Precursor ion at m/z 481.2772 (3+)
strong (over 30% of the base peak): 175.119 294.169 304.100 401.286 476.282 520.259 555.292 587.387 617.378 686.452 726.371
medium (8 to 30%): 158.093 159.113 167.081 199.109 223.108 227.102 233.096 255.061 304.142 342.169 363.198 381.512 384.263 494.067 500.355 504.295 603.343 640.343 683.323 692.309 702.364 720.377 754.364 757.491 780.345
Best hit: RLSFLVSYITSR
Posterior probability: 0.99
PTMs: none | Elemental formula: C66H108N18O18 | Share of listed intensity explained: 25% | Backbone bonds with an ion: 6 of 11 | From protein: Glutamine--tRNA ligase (QARS1, Q3MHH4) | Order not fixed by the main ion series: R1-F4, S7-Y8, T10-S11
Annotated peaks:
158.093: y_1-NH3
175.119: y_1
363.198: y_3
476.282: y_4
504.295: b_4
617.378: b_5
726.371: y_6
Apparently also in the isolation window: RHPEYAVSVLLR/3 at m/z 480.61, with b_2 294.169, y_3 401.286, y_4 500.355, b_4 520.259, y_5 587.387, b_5 683.323, y_6 686.452, b_6 754.364, y_7 757.491

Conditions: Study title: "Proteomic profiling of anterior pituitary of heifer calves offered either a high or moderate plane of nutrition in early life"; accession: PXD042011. The sample was prepared from Bos taurus. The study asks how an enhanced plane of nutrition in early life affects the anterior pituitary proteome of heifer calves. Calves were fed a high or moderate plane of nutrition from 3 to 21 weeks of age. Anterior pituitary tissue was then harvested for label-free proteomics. The sample: material: anterior pituitary; time: 21 weeks of age. The proteins underwent trypsin digestion. The instrument was Q Exactive HF, and the fragmentation method was HCD.